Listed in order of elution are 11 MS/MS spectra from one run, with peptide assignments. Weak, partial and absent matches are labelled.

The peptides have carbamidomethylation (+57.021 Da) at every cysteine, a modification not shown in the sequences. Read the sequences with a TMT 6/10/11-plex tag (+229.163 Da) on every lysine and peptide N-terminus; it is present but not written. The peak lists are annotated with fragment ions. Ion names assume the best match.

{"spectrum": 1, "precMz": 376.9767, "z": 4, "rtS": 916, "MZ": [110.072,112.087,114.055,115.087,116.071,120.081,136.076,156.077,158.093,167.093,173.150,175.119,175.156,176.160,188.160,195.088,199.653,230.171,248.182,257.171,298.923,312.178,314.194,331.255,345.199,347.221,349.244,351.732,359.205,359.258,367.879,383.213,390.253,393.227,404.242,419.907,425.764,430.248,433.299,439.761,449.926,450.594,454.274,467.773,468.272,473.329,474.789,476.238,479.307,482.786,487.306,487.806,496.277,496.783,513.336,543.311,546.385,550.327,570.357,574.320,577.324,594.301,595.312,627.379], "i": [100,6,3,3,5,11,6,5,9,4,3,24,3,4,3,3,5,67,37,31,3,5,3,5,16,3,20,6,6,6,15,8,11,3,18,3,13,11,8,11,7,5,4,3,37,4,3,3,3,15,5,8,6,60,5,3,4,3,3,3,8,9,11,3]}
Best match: unassigned

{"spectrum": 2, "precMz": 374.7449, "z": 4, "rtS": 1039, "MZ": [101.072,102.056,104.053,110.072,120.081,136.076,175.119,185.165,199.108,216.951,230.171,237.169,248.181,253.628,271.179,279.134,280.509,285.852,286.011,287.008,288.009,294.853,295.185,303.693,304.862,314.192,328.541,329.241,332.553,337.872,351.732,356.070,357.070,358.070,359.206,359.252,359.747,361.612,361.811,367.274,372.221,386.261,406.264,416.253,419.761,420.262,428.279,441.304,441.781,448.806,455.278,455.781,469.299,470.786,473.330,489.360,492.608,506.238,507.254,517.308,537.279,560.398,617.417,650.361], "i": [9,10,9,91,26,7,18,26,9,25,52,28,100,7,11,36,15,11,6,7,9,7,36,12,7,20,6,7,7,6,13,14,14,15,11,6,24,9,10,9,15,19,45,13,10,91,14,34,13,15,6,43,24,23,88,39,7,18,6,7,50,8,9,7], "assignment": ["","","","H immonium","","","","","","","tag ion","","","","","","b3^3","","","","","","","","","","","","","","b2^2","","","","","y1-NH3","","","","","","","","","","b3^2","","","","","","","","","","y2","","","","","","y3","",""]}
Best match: KDHPALK
Confidence in the match: 45%

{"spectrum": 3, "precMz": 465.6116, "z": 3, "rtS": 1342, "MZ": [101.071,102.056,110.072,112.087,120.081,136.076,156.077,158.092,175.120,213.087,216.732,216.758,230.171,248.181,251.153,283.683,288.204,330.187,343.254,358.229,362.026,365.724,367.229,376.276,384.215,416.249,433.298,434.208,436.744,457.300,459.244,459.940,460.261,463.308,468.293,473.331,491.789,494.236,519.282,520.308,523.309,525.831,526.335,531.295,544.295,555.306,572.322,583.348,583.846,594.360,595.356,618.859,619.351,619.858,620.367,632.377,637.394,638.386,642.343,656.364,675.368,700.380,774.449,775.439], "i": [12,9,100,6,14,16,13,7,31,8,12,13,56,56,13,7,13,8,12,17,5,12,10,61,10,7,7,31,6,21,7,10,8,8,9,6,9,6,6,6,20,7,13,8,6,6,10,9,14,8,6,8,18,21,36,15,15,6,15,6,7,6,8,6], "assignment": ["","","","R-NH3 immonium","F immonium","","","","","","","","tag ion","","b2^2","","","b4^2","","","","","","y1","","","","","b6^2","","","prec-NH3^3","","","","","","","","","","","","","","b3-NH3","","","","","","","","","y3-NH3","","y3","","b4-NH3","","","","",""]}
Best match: RDASVNFK
Confidence in the match: 70%

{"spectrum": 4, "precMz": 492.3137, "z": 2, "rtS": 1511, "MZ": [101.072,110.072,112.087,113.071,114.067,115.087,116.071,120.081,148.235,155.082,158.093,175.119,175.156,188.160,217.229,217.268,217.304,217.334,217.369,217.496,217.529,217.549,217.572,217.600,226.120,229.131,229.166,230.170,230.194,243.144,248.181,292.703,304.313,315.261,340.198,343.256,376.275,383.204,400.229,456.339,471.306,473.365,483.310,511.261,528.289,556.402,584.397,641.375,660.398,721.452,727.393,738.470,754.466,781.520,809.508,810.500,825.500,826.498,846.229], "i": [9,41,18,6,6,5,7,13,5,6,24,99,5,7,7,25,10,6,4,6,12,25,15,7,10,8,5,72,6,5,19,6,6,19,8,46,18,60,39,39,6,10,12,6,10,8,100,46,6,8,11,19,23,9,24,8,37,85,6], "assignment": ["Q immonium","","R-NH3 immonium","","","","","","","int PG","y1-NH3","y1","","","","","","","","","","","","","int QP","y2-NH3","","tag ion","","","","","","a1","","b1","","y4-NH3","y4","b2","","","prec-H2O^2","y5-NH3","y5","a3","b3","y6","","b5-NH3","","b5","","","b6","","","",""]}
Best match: LLQPGAR
Confidence in the match: 75%

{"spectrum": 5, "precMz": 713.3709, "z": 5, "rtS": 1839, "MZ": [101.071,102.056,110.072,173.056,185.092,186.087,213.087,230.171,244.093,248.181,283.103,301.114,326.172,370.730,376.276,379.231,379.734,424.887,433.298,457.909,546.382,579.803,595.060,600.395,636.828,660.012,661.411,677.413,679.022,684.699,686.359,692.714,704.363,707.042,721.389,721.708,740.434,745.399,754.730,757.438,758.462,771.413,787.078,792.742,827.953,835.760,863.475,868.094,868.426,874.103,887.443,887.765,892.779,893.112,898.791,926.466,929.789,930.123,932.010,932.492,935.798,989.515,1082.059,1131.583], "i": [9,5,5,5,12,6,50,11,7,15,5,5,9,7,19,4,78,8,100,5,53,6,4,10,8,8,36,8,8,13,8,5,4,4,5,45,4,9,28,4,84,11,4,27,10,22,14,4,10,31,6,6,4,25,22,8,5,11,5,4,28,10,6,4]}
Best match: no confident match

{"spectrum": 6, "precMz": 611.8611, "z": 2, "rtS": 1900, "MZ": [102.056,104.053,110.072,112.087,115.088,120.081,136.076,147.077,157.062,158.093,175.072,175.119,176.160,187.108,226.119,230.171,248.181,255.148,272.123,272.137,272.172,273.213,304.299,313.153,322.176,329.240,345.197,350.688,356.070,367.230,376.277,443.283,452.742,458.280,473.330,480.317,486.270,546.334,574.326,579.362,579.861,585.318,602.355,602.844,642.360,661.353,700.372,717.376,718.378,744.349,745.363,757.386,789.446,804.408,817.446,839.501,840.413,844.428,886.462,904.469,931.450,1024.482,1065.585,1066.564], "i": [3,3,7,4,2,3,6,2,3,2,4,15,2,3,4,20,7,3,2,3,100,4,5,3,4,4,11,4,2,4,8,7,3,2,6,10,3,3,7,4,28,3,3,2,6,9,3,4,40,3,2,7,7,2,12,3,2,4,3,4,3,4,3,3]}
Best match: unidentified

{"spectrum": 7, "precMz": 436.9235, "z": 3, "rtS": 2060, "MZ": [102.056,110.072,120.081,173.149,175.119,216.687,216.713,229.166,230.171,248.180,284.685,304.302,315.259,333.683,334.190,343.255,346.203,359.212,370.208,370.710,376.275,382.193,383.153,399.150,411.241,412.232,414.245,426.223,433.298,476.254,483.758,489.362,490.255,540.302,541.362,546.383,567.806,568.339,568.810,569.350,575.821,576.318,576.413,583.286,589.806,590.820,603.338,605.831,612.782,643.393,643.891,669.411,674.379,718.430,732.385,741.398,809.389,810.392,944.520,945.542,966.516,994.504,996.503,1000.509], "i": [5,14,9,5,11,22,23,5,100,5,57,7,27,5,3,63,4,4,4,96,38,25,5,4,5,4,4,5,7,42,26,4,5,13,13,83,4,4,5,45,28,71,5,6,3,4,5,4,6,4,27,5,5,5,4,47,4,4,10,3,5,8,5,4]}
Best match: not identified

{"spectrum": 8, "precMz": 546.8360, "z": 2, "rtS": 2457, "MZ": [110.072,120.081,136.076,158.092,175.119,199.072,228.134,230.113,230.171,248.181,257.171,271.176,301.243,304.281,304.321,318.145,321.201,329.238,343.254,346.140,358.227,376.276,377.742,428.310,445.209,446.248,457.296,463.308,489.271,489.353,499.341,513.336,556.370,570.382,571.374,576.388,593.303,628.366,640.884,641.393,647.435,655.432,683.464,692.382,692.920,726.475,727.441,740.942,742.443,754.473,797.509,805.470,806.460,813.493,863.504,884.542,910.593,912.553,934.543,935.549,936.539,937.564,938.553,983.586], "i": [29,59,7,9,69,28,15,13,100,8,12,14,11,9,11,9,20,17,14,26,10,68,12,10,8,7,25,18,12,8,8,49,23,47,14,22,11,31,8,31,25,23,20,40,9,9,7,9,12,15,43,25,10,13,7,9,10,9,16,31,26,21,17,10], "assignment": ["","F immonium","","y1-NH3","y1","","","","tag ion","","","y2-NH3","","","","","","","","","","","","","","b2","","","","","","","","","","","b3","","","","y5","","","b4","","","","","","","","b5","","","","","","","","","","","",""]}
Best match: SEFVILR
Confidence in the match: 45%

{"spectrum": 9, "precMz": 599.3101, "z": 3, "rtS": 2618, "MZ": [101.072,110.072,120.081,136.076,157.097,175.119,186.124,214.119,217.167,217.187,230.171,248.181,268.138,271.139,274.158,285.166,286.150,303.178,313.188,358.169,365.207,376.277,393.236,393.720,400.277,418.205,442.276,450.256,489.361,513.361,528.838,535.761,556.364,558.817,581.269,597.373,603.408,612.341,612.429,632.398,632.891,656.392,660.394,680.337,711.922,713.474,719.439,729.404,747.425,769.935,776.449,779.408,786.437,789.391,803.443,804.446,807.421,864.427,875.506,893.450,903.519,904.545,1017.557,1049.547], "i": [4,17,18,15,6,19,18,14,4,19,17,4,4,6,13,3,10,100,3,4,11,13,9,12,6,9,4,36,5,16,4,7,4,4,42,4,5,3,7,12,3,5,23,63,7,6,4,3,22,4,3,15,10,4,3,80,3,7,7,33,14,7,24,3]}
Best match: no confident match
Some peaks fit a peptide that may have been co-isolated: YGPLSGVNVVYDQR (3+, m/z 599.32): 175.119 y1; 303.178 y2; 418.205 y3; 450.256 b2; 581.269 y4; 660.394 b4; 680.337 y5; 747.425 b5; 779.408 y6; 804.446 b6; 893.450 y7; 903.519 b7; 1017.557 b8

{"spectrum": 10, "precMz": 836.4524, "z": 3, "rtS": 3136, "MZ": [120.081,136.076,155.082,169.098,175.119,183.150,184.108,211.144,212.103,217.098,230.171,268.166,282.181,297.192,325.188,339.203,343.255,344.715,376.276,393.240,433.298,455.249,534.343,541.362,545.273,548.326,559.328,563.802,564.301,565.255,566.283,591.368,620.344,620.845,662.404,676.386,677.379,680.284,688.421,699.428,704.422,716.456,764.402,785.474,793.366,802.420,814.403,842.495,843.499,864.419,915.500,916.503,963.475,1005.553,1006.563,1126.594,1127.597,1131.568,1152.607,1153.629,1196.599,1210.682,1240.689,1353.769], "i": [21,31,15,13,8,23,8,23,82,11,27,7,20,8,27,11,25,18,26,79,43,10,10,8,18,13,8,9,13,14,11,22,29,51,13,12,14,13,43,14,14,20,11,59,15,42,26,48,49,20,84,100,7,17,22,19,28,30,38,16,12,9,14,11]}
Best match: unidentified
Some peaks fit a peptide that may have been co-isolated: SLEGADLPNLLFYGPPGTGK (3+, m/z 835.47): 376.276 y1; 433.298 y2; 534.343 y3; 559.328 b3; 591.368 y4; 688.421 y5; 785.474 y6; 842.495 y7; 915.500 b7; 1005.553 y8; 1126.594 b9

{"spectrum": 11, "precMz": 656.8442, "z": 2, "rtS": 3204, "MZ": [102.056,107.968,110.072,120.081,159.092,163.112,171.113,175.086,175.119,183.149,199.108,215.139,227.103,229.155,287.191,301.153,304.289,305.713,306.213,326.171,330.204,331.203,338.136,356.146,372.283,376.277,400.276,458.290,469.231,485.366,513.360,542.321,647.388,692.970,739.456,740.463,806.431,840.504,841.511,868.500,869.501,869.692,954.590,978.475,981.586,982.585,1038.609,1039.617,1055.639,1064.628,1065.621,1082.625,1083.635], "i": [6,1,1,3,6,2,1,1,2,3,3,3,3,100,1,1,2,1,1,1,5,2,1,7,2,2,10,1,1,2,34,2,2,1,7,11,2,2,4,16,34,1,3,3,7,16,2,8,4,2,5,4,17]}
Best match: no peptide assigned

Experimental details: This sample is of Rattus norvegicus origin. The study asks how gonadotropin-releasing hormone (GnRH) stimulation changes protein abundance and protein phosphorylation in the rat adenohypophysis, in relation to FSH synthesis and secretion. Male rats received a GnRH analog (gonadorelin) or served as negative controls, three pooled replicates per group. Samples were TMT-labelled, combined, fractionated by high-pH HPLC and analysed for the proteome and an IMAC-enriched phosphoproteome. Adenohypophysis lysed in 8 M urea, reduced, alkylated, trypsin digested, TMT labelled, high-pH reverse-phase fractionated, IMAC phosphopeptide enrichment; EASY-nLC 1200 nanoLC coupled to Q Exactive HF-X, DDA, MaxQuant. The peptides come from proteins digested with trypsin. Fragmentation = HCD.